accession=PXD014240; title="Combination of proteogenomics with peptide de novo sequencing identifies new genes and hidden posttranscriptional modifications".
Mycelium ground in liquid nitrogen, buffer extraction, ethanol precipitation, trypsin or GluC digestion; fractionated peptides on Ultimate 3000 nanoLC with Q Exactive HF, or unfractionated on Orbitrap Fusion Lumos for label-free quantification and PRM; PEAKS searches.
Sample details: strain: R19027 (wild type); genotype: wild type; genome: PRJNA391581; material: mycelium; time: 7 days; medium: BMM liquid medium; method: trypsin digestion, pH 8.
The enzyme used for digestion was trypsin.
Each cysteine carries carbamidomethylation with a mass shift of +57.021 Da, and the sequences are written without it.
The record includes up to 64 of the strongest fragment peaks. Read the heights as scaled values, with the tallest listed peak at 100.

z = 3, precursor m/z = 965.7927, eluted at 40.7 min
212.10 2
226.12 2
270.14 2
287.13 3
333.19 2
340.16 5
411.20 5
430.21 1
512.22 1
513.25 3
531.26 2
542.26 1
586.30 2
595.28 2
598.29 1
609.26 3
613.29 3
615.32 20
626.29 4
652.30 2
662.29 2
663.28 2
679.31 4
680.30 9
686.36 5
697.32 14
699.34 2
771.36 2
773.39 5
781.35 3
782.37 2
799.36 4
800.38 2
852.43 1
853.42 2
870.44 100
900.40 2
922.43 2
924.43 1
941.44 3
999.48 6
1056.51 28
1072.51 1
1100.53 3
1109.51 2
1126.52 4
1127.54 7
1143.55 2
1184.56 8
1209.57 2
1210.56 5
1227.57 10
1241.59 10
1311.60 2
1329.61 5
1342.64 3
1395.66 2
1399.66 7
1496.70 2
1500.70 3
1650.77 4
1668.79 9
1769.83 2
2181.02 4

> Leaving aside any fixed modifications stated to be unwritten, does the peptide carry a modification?
None.

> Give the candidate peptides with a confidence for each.
TGQPNQAPQGFTPATGTGGAGEPSAPNAGTR (prob. 0.99)

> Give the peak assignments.
internal PN = 212.10, internal QP = 226.12, internal TPA = 270.14, b3 = 287.13, y3 = 333.19, internal QPN = 340.16, internal PNQA = 411.20, internal PQGF = 430.21, internal PQGFT = 531.26, y6-NH3 = 598.29, b6-NH3 = 609.26, y6 = 615.32, b6 = 626.29, b7-H2O = 679.31, b7-NH3 = 680.30, y7 = 686.36, b7 = 697.32, y8 = 773.39, y9-H2O = 852.43, y9-NH3 = 853.42, y9 = 870.44, b9 = 922.43, y10 = 999.48, y11 = 1056.51, b11 = 1126.52, y12 = 1127.54, y13 = 1184.56, b12-H2O = 1209.57, b12-NH3 = 1210.56, b12 = 1227.57, y14 = 1241.59, y15 = 1342.64, b14 = 1395.66, y16 = 1399.66, b15 = 1496.70, y17 = 1500.70, y19-H2O = 1650.77, y19 = 1668.79, y20 = 1769.83, y24-H2O = 2181.02